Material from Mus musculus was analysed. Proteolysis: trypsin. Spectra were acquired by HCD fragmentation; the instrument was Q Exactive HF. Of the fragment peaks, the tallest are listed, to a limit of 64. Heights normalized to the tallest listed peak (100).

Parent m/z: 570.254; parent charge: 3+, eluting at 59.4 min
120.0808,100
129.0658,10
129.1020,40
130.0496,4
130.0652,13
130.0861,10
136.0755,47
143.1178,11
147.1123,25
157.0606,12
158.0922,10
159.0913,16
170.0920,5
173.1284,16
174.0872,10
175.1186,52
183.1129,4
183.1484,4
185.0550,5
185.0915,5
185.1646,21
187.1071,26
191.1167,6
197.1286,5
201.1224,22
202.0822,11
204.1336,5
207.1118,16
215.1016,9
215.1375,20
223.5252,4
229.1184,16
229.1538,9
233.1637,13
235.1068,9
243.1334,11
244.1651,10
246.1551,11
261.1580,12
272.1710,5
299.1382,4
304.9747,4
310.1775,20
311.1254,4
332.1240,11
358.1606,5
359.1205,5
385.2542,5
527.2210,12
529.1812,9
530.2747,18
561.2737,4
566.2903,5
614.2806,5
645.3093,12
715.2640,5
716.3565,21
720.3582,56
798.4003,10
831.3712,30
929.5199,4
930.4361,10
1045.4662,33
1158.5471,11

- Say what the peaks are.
  175.12,y1 +R
246.16,y2 +A
530.27,y4 +FH
645.31,y5 +D
831.37,y7 +DA
930.44,y8 +V
1045.47,y9 +D
1158.55,y10 +I
202.08,b2 +NS
158.09,y1-NH3
185.06,b2-NH3
174.09,a2
120.08,imm F

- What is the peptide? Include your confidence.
  NSDSFIDVDADFHAR 0.99

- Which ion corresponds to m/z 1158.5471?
  The identity of the m/z 1158.5471 peak is y10: the last 10 residues (IDVDADFHAR), charge 1+.

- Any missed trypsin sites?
  Zero.

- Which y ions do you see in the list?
  y1, y2, y4, y5, y7, y8, y9 and y10.